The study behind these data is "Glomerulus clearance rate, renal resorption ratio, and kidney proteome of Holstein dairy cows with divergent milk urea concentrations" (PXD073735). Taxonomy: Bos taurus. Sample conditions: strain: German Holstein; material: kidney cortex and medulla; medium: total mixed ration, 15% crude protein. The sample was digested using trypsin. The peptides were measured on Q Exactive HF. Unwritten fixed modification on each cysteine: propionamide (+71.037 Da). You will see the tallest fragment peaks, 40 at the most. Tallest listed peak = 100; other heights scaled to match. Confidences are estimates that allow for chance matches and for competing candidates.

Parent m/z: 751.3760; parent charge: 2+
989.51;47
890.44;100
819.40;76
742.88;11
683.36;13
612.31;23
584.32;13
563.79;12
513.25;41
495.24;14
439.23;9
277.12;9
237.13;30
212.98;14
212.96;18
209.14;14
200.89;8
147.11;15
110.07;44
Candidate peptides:
#1 EFVHVAPAPDTYR | very high, 99%
Modified residues: none; Chemical formula: C69H100N18O20; Calculated monoisotopic mass: 1500.7361 Da; Precursor mass error: +0.9 ppm; Matched intensity: 87%; Cleavages seen: 6 of 12; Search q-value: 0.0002; Protein match: Ethanolamine-phosphate phospho-lyase (ETNPPL, Q5E9S4); Position in protein: 163-175; Measured neutral mass: 1500.737 Da
Marked peaks: H immonium 110.07; VH-CO internal 209.14; VH internal 237.13; b2 277.12; y3 439.23; b4-H2O 495.24; b4 513.25; y10^2+ 563.79; a5 584.32; b5 612.31; b6 683.36; y7 819.40; y8 890.44; y9 989.51